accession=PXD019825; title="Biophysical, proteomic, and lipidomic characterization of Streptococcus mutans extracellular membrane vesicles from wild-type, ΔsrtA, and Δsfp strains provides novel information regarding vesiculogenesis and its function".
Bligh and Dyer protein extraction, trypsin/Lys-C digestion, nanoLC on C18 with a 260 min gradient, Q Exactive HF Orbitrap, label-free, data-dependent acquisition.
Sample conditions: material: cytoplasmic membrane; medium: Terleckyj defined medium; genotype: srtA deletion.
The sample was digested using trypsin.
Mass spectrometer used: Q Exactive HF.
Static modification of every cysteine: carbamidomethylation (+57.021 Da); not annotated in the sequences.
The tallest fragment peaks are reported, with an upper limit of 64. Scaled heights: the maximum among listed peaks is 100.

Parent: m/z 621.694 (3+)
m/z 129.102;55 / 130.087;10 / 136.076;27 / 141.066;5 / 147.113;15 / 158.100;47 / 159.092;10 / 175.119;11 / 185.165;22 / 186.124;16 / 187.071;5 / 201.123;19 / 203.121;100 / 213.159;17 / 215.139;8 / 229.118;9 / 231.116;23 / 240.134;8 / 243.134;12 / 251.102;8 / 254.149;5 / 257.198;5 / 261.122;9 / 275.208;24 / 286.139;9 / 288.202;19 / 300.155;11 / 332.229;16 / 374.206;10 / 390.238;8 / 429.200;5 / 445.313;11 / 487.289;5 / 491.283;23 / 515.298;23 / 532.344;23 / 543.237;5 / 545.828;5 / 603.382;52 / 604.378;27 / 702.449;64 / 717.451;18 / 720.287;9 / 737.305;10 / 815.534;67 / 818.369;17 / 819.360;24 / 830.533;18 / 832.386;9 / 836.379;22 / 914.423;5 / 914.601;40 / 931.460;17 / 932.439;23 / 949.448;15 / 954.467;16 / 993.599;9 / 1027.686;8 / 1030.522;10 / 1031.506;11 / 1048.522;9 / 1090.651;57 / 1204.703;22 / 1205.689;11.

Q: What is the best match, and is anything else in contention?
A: QKDYSDVLVLVASIGKK, 0.99

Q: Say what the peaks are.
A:
y1: 147.113
y2: 275.208
y3: 332.229
y4: 445.313
y5: 532.344
y6: 603.382
y7: 702.449
y8: 815.534
y9: 914.601
y10: 1027.686
b6: 737.305
b7: 836.379
b9: 1048.522
y1-H2O: 129.102
y1-NH3: 130.087
y2-H2O: 257.198
b2-NH3: 240.134
b6-NH3: 720.287
b7-H2O: 818.369
b8-NH3: 932.439
b9-H2O: 1030.522
b9-NH3: 1031.506
int. VL-CO: 185.165
int. GK: 186.124
int. SI: 201.123
int. VL: 213.159
int. YS: 251.102
Imm-Y: 136.076
Likely interfering peptide: MVADLENPYLLITDKK/3 at m/z 621.67, with b2 231.116, y4 491.283, y6 717.451, y7 830.533, y8 993.599, y9 1090.651